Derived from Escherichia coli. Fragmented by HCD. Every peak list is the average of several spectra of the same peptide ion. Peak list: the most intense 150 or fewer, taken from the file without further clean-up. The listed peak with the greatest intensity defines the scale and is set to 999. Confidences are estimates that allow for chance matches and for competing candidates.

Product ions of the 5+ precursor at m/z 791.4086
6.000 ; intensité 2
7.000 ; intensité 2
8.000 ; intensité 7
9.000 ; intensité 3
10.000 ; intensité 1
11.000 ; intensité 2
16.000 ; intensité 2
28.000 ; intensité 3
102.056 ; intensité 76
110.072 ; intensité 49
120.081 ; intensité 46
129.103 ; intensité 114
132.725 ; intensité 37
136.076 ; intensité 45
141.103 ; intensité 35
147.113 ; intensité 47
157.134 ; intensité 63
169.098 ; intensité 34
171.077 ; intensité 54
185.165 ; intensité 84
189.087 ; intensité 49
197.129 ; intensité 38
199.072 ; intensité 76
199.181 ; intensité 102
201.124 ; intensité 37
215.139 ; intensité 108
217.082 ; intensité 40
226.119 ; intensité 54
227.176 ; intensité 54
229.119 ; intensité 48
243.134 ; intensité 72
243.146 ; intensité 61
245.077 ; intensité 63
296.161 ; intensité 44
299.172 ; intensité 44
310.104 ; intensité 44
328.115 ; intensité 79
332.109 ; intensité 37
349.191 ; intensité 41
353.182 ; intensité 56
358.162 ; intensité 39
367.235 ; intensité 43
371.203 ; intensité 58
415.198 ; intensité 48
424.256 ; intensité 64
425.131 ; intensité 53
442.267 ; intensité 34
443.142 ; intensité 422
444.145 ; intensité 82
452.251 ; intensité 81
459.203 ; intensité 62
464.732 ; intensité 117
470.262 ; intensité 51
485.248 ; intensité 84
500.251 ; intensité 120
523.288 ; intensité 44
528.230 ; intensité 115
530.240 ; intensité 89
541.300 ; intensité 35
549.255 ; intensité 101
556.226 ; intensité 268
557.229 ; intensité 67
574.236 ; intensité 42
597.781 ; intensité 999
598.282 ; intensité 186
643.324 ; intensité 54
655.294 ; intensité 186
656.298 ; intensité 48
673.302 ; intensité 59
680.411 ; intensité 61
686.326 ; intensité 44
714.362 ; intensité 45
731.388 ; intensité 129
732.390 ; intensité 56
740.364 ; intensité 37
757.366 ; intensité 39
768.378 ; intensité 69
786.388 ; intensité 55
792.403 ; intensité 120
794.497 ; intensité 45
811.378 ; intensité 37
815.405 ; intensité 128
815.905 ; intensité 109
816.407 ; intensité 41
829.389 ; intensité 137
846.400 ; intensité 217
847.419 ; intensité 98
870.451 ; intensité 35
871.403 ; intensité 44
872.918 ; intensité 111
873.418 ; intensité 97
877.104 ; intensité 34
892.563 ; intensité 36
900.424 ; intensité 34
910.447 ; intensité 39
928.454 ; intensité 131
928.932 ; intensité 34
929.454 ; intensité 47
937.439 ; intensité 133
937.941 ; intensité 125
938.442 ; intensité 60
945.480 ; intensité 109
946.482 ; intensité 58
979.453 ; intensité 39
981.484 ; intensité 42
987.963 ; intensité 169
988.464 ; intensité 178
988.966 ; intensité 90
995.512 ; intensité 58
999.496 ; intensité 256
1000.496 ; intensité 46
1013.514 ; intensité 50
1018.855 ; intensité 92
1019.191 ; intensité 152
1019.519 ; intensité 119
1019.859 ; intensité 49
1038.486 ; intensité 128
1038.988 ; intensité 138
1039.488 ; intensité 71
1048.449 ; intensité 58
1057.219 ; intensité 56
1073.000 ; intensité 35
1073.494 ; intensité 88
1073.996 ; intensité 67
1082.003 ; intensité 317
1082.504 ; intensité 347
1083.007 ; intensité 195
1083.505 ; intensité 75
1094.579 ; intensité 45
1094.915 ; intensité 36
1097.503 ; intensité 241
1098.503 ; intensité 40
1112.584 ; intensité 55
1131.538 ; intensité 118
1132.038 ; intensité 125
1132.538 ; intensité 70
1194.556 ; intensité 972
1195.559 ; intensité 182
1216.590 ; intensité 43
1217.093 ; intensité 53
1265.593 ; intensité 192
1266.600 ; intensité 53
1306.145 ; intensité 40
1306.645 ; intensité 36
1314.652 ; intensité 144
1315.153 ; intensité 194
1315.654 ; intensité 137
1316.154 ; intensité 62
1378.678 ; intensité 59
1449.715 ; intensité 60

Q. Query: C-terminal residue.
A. K, lysine.

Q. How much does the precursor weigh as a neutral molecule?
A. 3952.007 Da [(m/z − 1.00728) × 5].

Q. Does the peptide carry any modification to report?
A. No reportable modification.

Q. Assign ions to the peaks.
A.
m/z 443.14: b4-H2O
m/z 1082.50: y19^2 13C
m/z 1082.00: y19^2
m/z 556.23: b5-H2O
m/z 1083.01: y19^2 13C2
m/z 1315.15: y24^2 13C
m/z 655.29: b6-H2O
m/z 988.46: y17^2 13C
m/z 987.96: y17^2
m/z 1019.19: y28^3 13C
m/z 1314.65: y24^2
m/z 1038.99: y18^2 13C
m/z 829.39: y7-NH3
m/z 1315.65: y24^2 13C2
m/z 937.44: y16^2
m/z 928.45: y8-NH3
m/z 731.39: y6
m/z 815.41: y14^2
m/z 1038.49: y18^2
m/z 937.94: y16^2 13C
m/z 1132.04: y20^2 13C
m/z 1019.52: y28^3 13C2
m/z 1131.54: y20^2
m/z 464.73: y8-NH3^2
m/z 129.10: y1-H2O
m/z 872.92: y15^2
m/z 945.48: y8
m/z 815.91: y14^2 13C
m/z 199.18: internal-LI-CO
m/z 873.42: y15^2 13C
m/z 1018.86: y28^3
m/z 988.97: y17^2 13C2
m/z 1073.49: y19-NH3^2
m/z 485.25: y4
m/z 444.15: b4-H2O 13C
m/z 328.12: b3-H2O
m/z 199.07: b2-H2O
m/z 102.06: a1
m/z 1083.51: y19^2 13C3
m/z 1039.49: y18^2 13C2
m/z 1132.54: y20^2 13C2
m/z 768.38: b7-H2O
m/z 1074.00: y19-NH3^2 13C
m/z 557.23: b5-H2O 13C
m/z 245.08: internal-ED
m/z 1316.15: y24^2 13C3
m/z 243.15: internal-NK
m/z 938.44: y16^2 13C2
m/z 673.30: b6
m/z 946.48: y8 13C
m/z 371.20: y3
m/z 732.39: y6 13C
m/z 786.39: b7
m/z 227.18: internal-LI
m/z 1217.09: y22^2 13C
m/z 1019.86: y28^3 13C3
m/z 110.07: imm(H)
m/z 189.09: a2
m/z 229.12: internal-DL
m/z 656.30: b6-H2O 13C
m/z 415.20: y7-NH3^2
m/z 147.11: y1
m/z 929.45: y8-NH3 13C
m/z 120.08: imm(F)
m/z 714.36: y6-NH3
m/z 299.17: internal-ALN
m/z 367.24: internal-PVGI
m/z 1216.59: y22^2
m/z 574.24: b5
m/z 816.41: y14^2 13C2
m/z 1306.15: y24-NH3^2
m/z 217.08: b2
m/z 358.16: internal-EDL
m/z 979.45: y17-NH3^2
m/z 197.13: internal-PV
m/z 332.11: internal-SED
m/z 201.12: internal-DL-CO
m/z 1306.65: y24-NH3^2 13C
m/z 1073.00: y19-H2O^2
m/z 928.93: y16-NH3^2

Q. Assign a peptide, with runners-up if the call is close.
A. ESEDLVLIALNKPVGIVSTTEDGERDNIVDFVNHSK
Probability: 99%

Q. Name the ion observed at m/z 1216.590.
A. It is y22^2 at m/z 1216.590: the last 22 residues (GIVSTTEDGERDNIVDFVNHSK), charge 2+.

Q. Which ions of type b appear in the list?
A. b2, b5, b6 and b7.

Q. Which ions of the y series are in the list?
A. y1, y3, y4, y6, y8, y14, y15, y16, y17, y18, y19, y20, y22, y24 and y28.